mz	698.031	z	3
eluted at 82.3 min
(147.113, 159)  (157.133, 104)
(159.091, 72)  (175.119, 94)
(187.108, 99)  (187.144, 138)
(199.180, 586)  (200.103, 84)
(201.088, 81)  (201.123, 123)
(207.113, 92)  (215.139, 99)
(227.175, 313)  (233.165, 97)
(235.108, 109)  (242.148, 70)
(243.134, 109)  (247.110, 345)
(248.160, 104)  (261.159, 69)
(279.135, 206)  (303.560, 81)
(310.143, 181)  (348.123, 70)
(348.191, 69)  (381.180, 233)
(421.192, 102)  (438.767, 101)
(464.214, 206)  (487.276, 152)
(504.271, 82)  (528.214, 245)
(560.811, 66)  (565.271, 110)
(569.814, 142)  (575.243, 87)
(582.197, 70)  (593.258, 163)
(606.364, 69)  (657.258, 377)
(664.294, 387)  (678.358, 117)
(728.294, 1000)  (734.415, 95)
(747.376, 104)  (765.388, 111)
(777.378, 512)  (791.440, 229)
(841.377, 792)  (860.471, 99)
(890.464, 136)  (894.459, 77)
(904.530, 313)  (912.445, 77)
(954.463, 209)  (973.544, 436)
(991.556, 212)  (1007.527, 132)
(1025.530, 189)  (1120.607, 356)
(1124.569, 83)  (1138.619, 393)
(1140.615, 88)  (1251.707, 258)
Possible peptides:
1. LLIEHQGISFLLAEM(+15.99)AM(+31.99)K: 90%
PTMs: oxidation on M15 and dioxidation on M17
Molecular formula: C93H154N22O28S2
Monoisotopic mass: 2091.0744 Da
Explained intensity: 77%
Bond coverage: 14 of 17
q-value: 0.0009
Protein's organism: Bos taurus
Measured neutral mass: 2091.071 Da
Matched peaks:
- y1, 147.11
- a2, 199.18
- int AE, 201.09
- int IS, 201.12
- int SF-CO, 207.11
- int IE-CO, 215.14
- b2, 227.18
- int FL-CO, 233.17
- int SF, 235.11
- int IE, 243.13
- int FL, 261.16
- y2, 310.14
- int AEM(+15.99), 348.12
- int ISF, 348.19
- y3, 381.18
- y7++, 421.19
- y4-CH4SO, 464.21
- b9-H2O++, 487.28
- y4, 528.21
- b10-H2O++, 560.81
- b10++, 569.81
- y5-CH4SO, 593.26
- b5, 606.36
- y5, 657.26
- y6-CH4SO, 664.29
- y6, 728.29
- b6, 734.42
- y7-CH4SO, 777.38
- b7, 791.44
- y7, 841.38
- y8-CH4SO, 890.46
- b8, 904.53
- y8, 954.46
- b9-H2O, 973.54
- b9, 991.56
- b10-H2O, 1120.61
- y10-CH4SO, 1124.57
- b10, 1138.62
- b11, 1251.71

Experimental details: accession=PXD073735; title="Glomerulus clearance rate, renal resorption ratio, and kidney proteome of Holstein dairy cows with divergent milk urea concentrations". Sample species: Bos taurus. Conditions of this sample: strain: German Holstein; material: kidney cortex and medulla; medium: total mixed ration, 15% crude protein. Proteins were cut into peptides with trypsin. The instrument used was Q Exactive HF.